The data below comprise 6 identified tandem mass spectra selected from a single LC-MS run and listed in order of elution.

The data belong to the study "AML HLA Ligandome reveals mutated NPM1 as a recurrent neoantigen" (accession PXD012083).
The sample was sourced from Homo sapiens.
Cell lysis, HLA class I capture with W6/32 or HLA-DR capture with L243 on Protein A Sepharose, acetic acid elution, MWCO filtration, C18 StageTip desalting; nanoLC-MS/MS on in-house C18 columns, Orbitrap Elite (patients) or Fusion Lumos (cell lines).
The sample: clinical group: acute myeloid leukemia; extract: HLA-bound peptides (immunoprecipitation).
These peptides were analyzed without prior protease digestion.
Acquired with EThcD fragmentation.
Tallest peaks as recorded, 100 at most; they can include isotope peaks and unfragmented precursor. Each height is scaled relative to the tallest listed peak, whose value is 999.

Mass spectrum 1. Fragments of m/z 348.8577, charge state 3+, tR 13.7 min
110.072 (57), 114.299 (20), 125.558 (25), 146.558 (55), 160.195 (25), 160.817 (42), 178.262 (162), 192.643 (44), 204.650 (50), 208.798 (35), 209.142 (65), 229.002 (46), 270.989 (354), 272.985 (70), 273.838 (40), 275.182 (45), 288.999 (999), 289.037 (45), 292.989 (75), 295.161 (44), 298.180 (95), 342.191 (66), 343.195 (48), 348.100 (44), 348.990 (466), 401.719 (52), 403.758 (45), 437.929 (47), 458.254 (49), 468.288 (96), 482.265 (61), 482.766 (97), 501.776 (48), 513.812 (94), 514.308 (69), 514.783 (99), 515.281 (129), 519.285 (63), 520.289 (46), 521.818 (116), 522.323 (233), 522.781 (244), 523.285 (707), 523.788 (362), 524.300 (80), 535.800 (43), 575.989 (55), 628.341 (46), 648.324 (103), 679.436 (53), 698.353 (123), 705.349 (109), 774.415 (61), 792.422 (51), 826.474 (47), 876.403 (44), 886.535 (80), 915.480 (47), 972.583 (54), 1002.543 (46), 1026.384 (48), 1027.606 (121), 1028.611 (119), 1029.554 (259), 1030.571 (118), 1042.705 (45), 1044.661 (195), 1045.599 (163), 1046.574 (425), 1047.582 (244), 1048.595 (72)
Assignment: HVQHEGLPK
Estimated confidence: 85%
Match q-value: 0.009
Observed mass: 1043.551 Da
Annotation: 522.78 precursor^2+; 705.35 c6; 648.32 c5; 209.14 a2; 110.07 H immonium; 792.42 z7; 915.48 c8

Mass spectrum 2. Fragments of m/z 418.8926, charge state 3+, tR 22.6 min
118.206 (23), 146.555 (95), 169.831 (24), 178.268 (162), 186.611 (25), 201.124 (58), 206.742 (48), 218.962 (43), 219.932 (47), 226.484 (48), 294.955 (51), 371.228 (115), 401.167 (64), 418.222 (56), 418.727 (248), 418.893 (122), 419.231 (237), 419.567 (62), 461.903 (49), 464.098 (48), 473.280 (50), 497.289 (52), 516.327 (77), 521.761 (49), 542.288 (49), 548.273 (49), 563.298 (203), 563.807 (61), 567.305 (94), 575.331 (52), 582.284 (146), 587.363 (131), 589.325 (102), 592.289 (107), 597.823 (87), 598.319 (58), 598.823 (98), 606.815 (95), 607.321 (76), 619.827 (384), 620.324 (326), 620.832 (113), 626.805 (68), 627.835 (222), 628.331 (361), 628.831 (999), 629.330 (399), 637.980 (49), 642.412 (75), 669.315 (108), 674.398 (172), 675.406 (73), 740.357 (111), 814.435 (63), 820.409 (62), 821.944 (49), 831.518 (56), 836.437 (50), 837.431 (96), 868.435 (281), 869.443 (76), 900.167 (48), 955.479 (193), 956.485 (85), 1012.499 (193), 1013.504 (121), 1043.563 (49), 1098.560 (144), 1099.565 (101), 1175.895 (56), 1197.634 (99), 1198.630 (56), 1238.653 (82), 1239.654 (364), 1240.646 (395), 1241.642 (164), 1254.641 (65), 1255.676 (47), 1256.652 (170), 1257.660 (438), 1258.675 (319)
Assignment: NMYRSAKSGLK
Estimated confidence: 99%
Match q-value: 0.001
Protein match: DENN domain-containing protein 1C (DENND1C, Q8IV53)
Observed mass: 1253.656 Da
Annotation: 868.44 c7; 627.84 precursor^2+; 563.30 c10^2+; 955.48 c8; 1012.50 c9; 674.40 z7; 582.28 c4; 587.36 z6; 418.89 precursor^3+; 1013.50 c9 13C; 740.36 c6; 669.32 c5; 956.49 c8 13C; 516.33 z5; 869.44 c7 13C; 675.41 z7+H; 497.29 z9^2+

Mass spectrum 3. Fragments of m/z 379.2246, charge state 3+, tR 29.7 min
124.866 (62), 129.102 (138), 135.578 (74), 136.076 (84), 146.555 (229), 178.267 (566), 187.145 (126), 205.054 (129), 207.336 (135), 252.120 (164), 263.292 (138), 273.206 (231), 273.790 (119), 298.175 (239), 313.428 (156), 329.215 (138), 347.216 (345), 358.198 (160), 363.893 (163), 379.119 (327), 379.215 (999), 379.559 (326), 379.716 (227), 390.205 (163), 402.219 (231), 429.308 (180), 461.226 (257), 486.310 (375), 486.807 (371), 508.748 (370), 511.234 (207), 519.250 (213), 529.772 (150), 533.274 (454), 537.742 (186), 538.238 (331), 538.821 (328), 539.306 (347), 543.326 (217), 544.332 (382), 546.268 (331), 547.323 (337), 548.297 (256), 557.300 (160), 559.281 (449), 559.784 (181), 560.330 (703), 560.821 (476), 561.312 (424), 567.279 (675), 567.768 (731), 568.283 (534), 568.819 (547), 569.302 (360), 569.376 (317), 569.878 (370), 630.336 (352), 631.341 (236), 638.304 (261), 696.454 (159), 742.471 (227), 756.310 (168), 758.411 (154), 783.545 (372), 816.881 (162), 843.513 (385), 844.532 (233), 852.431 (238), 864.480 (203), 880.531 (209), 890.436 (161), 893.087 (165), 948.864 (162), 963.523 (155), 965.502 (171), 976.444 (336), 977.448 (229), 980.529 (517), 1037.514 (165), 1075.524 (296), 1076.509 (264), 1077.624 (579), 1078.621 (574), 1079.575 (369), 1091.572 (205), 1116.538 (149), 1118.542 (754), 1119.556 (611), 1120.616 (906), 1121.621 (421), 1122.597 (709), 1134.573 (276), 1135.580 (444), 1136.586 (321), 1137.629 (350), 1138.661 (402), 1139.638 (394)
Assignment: RVRDVVTKY
Estimated confidence: 90%
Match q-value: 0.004
Protein match: Heat shock protein 75 kDa, mitochondrial (TRAP1, Q12931)
Observed mass: 1134.652 Da
Annotation: 843.51 c7; 486.31 c8^2+; 273.21 c2; 742.47 c6; 543.33 c4-H; 864.48 z7; 429.31 c3; 963.52 z8; 136.08 Y immonium

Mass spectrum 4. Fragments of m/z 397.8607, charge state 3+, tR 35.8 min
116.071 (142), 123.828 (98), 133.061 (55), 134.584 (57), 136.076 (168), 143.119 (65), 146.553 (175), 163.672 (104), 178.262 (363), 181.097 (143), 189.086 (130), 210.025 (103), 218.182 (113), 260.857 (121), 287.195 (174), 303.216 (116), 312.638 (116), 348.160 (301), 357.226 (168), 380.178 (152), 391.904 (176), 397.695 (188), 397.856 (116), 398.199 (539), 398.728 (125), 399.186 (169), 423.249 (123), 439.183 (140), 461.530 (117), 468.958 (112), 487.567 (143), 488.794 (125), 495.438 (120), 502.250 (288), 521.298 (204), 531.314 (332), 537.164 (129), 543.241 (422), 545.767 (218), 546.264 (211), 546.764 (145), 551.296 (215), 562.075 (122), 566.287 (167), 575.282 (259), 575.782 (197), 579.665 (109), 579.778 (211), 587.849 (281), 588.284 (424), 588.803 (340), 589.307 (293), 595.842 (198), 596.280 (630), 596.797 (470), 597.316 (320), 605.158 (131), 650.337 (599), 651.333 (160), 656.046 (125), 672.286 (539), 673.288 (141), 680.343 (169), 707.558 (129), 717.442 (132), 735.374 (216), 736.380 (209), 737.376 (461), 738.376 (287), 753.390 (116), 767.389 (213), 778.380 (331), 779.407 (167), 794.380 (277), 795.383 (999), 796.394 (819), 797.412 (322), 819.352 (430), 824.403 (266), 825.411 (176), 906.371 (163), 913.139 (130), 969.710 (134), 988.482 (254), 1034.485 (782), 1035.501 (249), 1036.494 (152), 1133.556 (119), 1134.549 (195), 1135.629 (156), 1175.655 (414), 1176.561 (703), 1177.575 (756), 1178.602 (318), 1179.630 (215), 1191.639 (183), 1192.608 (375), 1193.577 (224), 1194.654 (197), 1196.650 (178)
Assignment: TSYSSEFSKR
Estimated confidence: 99%
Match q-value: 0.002
Protein match: Exocyst complex component 7 (EXOC7, Q9UPT5)
Observed mass: 1190.560 Da
Annotation: 1034.49 c9; 650.34 z5; 672.29 c6; 737.38 z6; 819.35 c7; 543.24 c5; 502.25 y8^2+; 738.38 z6+H; 824.40 z7; 545.77 y9^2+; 735.37 y6-H2O; 546.26 y9^2+ 13C; 736.38 y6-H2O 13C; 521.30 z4; 825.41 z7+H; 287.20 z2; 136.08 Y immonium; 906.37 c8; 546.76 y9^2+ 13C2; 673.29 c6 13C; 439.18 b4; 189.09 b2; 753.39 y6; 303.22 y2

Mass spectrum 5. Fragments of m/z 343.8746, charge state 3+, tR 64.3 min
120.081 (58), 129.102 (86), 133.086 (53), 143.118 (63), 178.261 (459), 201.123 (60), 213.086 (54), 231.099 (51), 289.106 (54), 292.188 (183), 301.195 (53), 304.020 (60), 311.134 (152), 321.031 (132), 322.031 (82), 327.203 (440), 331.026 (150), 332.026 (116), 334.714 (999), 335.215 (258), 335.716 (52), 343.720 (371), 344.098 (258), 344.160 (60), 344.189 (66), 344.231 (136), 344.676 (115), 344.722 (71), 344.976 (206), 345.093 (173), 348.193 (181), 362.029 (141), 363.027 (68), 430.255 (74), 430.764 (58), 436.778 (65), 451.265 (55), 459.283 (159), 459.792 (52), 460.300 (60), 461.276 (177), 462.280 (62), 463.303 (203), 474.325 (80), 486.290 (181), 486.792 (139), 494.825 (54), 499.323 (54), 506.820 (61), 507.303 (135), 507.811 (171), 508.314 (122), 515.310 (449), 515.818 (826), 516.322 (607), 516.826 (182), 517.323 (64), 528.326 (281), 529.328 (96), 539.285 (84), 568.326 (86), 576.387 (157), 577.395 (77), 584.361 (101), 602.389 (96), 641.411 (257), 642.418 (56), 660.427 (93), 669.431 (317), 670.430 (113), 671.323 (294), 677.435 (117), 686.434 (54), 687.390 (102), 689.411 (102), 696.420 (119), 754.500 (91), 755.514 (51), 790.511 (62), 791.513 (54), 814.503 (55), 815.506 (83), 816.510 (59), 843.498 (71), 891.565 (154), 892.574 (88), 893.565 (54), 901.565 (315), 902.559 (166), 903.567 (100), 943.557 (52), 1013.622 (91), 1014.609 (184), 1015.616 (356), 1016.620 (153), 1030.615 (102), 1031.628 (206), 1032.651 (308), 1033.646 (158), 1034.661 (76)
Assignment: AVFKITLTH
Estimated confidence: 90%
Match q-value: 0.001
Protein match: Kinesin-like protein KIF13B (KIF13B, Q9NQT8)
Observed mass: 1028.602 Da
Annotation: 515.31 precursor^2+; 463.30 c4; 576.39 c5; 891.57 c8; 696.42 z6; 677.44 c6; 892.57 c8 13C; 568.33 z5; 577.40 c5 13C; 430.26 y7^2+; 143.12 a2; 790.51 c7; 120.08 F immonium; 791.51 c7 13C; 943.56 z8+H

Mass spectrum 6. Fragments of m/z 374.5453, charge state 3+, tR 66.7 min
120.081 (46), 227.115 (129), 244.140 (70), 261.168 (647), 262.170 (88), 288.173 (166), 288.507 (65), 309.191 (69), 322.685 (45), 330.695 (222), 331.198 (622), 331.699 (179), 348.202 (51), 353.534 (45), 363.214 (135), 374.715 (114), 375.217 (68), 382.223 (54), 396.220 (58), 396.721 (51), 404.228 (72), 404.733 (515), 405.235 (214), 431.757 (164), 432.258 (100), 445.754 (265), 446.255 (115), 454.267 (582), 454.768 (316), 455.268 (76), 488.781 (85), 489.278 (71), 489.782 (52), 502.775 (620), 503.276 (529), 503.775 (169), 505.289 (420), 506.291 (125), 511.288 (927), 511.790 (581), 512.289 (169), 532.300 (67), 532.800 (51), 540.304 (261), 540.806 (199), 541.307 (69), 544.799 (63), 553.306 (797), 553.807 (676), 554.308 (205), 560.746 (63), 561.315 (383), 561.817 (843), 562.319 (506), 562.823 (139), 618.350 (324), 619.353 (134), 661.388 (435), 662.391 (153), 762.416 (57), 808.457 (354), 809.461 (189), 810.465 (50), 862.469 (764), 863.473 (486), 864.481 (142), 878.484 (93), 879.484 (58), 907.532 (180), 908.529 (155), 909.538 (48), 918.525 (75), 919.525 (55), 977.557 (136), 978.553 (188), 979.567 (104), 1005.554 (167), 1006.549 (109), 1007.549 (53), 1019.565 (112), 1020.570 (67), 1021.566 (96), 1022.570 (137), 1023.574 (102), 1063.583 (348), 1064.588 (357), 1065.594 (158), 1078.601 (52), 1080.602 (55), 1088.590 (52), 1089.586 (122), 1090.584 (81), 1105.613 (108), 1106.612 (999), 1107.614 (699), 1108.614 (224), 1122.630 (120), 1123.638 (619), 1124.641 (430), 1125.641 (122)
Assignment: SRFPRFVNV
Estimated confidence: 99%
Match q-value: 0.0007
Protein match: Azurocidin (AZU1, P20160)
Observed mass: 1120.614 Da
Annotation: 511.29 c8^2+; 862.47 z7; 261.17 c2; 331.20 y3; 502.78 b8^2+; 454.27 c7^2+; 511.79 c8^2+ 13C; 503.28 b8^2+ 13C; 404.73 c6^2+; 863.47 z7+H; 661.39 c5; 505.29 c4; 561.32 precursor^2+; 808.46 c6; 618.35 z5; 454.77 c7^2+ 13C; 445.75 b7^2+; 405.24 c6^2+ 13C; 809.46 c6 13C; 907.53 c7; 503.78 b8^2+ 13C2; 512.29 c8^2+ 13C2; 908.53 c7 13C; 662.39 c5 13C; 864.48 z7+H 13C; 363.21 a3; 619.35 z5+H; 227.12 b2-NH3; 506.29 c4 13C; 446.26 b7^2+ 13C; 1021.57 c8; 878.48 y7; 262.17 c2 13C; 455.27 c7^2+ 13C2; 244.14 b2; 396.22 b6^2+; 879.48 y7 13C; 396.72 b6^2+ 13C; 810.47 c6 13C2; 909.54 c7 13C2; 120.08 F immonium; 322.69 b5^2+